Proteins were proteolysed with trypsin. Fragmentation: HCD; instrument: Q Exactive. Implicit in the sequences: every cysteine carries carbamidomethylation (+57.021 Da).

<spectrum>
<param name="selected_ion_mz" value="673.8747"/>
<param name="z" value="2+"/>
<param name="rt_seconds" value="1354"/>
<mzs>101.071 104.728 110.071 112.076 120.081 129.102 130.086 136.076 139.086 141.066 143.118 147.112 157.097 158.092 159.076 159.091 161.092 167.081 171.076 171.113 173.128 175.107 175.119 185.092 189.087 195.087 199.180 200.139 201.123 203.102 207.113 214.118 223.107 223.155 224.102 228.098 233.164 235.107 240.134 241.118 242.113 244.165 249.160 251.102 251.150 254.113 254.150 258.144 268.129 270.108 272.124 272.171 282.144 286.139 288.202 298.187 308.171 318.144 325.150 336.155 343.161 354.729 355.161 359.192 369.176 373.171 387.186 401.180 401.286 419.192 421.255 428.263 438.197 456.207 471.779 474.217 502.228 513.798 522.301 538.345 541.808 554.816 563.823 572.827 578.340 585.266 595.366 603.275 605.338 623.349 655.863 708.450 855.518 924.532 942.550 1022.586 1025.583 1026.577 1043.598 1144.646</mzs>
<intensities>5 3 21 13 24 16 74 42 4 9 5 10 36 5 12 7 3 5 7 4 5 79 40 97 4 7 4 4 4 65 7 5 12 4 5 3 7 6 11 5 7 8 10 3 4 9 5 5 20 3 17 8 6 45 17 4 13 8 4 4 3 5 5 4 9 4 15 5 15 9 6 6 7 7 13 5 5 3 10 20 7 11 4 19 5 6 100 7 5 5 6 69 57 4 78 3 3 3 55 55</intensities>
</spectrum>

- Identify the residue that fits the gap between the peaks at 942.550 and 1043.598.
  The peaks are 101.048 apart, matching threonine (T) with residue mass 101.048.

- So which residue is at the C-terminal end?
  The residue is arginine (R).

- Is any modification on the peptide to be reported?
  No.

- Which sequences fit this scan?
  TTTTSFIGHLLR (very high, 99%)

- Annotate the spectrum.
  {"175.119": "y1", "288.202": "y2", "401.286": "y3", "538.345": "y4", "595.366": "y5", "708.450": "y6", "354.729": "y6 2+", "855.518": "y7", "428.263": "y7 2+", "942.550": "y8", "471.779": "y8 2+", "1043.598": "y9", "522.301": "y9 2+", "1144.646": "y10", "572.827": "y10 2+", "623.349": "y11 2+", "203.102": "b2", "158.092": "y1-NH3", "578.340": "y5-NH3", "924.532": "y8-H2O", "1025.583": "y9-H2O", "1026.577": "y9-NH3", "563.823": "y10-H2O 2+", "185.092": "b2-H2O", "286.139": "b3-H2O", "387.186": "b4-H2O", "474.217": "b5-H2O", "175.107": "a2", "143.118": "int IG-CO", "161.092": "int TS-CO", "171.076": "int TS-H2O", "171.113": "int IG", "189.087": "int TS", "195.087": "int GH", "207.113": "int SF-CO", "223.155": "int HL-CO", "235.107": "int SF", "251.150": "int HL", "308.171": "int IGH", "318.144": "int TSF-H2O", "336.155": "int TSF", "421.255": "int IGHL", "110.071": "imm(H)", "120.081": "imm(F)"}